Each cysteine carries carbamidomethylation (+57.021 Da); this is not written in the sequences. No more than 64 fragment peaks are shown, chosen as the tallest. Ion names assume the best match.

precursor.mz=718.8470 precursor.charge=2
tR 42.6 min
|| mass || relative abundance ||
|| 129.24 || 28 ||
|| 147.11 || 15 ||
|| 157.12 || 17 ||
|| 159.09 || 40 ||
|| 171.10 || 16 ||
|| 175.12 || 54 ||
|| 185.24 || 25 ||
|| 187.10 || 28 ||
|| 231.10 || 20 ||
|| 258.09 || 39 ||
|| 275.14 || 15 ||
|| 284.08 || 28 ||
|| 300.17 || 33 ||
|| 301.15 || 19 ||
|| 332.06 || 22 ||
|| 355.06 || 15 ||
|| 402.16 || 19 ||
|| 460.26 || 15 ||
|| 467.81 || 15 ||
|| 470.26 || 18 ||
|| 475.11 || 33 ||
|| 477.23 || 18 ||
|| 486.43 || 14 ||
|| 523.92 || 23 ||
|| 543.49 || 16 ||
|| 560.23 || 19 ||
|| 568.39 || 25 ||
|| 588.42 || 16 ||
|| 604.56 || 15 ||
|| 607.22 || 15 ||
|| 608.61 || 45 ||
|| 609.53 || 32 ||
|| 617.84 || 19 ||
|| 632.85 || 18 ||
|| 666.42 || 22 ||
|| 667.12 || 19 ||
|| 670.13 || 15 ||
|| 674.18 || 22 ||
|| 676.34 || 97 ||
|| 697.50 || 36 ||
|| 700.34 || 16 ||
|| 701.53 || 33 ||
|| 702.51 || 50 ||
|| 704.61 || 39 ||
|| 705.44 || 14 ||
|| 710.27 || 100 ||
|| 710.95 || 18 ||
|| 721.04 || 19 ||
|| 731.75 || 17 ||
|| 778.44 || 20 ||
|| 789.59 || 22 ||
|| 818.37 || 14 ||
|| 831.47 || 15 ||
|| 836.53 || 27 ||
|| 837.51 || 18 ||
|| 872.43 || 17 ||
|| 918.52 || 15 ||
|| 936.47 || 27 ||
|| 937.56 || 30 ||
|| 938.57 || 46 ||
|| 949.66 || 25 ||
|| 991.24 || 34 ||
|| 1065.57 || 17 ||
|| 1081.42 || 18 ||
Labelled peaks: 147.11 = y1, 275.14 = y2, 284.08 = b2-NH3, 402.16 = b3, 477.23 = y4, 676.34 = y6, 710.27 = prec-H2O++, 789.59 = y7, 918.52 = y8-H2O, 936.47 = y8
What it could be:
1. WNTVM(ox)LAQSDQK (prob. 99%)
Calculated mass: 1435.6766 Da
Precursor mass error: +2.0 ppm
Intensity explained: 22%
Residues the ladder does not order: W1-T3, A7-Q8, S9-D10

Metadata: Biological source: Methylorubrum extorquens PA1. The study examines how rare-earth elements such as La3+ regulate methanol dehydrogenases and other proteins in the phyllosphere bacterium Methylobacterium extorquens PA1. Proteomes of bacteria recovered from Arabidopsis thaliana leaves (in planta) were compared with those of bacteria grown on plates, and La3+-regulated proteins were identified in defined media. Experimental condition: strain: PA1; material: bacterial cells. The protein sample was treated with trypsin for digestion. Fragment spectra were generated by HCD and measured on Orbitrap Fusion. Low-resolution MS/MS; allow 0.5 m/z on fragment masses.